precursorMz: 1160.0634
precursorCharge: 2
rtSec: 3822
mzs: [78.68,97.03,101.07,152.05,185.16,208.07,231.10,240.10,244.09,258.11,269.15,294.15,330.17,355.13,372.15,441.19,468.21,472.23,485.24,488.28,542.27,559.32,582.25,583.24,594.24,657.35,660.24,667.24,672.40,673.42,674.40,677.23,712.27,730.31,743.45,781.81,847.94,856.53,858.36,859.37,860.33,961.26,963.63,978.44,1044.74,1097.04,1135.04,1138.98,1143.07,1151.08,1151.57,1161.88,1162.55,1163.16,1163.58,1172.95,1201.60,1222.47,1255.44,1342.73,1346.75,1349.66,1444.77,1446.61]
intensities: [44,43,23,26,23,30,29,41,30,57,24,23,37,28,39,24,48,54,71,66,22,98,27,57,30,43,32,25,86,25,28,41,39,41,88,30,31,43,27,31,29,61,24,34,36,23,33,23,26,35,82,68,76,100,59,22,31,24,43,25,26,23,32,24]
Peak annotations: 488.28 is y4 | 559.32 is y5 +A | 672.40 is y6 +L | 743.45 is y7 +A | 856.53 is y8 +L | 1342.73 is y12 | 258.11 is b2 +QE | 372.15 is b3 +N | 485.24 is b4 +L | 240.10 is b2-H2O | 355.13 is b3-NH3 | 468.21 is b4-NH3 | 582.25 is b5-H2O | 583.24 is b5-NH3 | 712.27 is b6-NH3 | 858.36 is b7-H2O | 1446.61 is b12-NH3 | 101.07 is a1 | 1151.08 is precursor-H2O^2+ | 1151.57 is precursor-NH3^2+
Matches:
#1 QENLDEFTDEEILALANNLK (0.45)
#2 QENLDEFTDEEIIALANNLK (0.45)
The I/L forms fit the peaks equally well.

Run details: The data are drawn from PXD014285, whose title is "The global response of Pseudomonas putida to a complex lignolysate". Species of origin: Pseudomonas putida KT2440. Recorded for this sample: strain: KT2440; material: cell pellet; time: 10 hours. enzyme=trypsin. Measured on 6550 iFunnel Q-TOF LC/MS.